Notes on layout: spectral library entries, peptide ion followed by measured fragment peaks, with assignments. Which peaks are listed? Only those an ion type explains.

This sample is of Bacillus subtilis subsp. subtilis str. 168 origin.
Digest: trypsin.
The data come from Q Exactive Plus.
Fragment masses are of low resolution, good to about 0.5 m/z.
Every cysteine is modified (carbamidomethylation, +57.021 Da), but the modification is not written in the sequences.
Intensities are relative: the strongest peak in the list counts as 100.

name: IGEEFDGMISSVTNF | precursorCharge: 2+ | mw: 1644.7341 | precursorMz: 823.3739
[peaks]
300.0 | 3 "b3"; 381.2 | 13 "y3"; 567.1 | 11 "y5"; 576.1 | 7 "b5"; 636.1 | 4 "y6-H2O"
637.2 | 10 "y6-NH3"; 654.3 | 49 "y6"; 691.3 | 11 "b6"; 750.4 | 8 "y7-NH3"; 767.3 | 45 "y7"
861.3 | 9 "b8-H2O"; 879.3 | 46 "b8"; 880.3 | 9 "b8 isotope"; 955.3 | 7 "y9"; 974.1 | 10 "b9-H2O"
992.3 | 100 "b9"; 993.4 | 23 "b9 isotope"; 1070.3 | 8 "y10"; 1071.2 | 3 "y10 isotope"; 1079.4 | 20 "b10"
1080.4 | 4 "b10 isotope"; 1148.3 | 5 "b11-H2O"; 1166.3 | 9 "b11"; 1167.4 | 3 "b11 isotope"; 1217.4 | 7 "y11"
1265.3 | 28 "b12"; 1266.4 | 17 "b12 isotope"; 1366.4 | 14 "b13"; 1367.5 | 6 "b13 isotope"; 1480.5 | 7 "b14"
//
Probability correct: 99%

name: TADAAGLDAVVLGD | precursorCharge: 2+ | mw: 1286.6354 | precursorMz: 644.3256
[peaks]
191.0 | 3 "y2"; 286.1 | 5 "y3-H2O"; 304.2 | 6 "y3"; 385.1 | 6 "y4-H2O"; 402.2 | 8 "a5"
430.3 | 4 "b5"; 502.3 | 2 "y5"; 573.3 | 5 "y6"; 582.2 | 15 "b7-H2O"; 600.3 | 100 "b7"
601.4 | 8 "b7 isotope"; 670.2 | 23 "y7-H2O"; 688.3 | 41 "y7"; 697.3 | 1 "b8-H2O"; 715.3 | 10 "b8"
786.3 | 11 "b9"; 840.4 | 3 "y9-H2O"; 867.3 | 5 "b10-H2O"; 885.3 | 49 "b10"; 929.3 | 4 "y10"
966.3 | 6 "b11-H2O"; 984.4 | 72 "b11"; 985.3 | 8 "b11 isotope"; 1079.6 | 2 "b12-H2O"; 1097.4 | 56 "b12"
1098.4 | 9 "b12 isotope"; 1154.6 | 7 "b13"; 1155.7 | 2 "b13 isotope"
//
Probability correct: 99%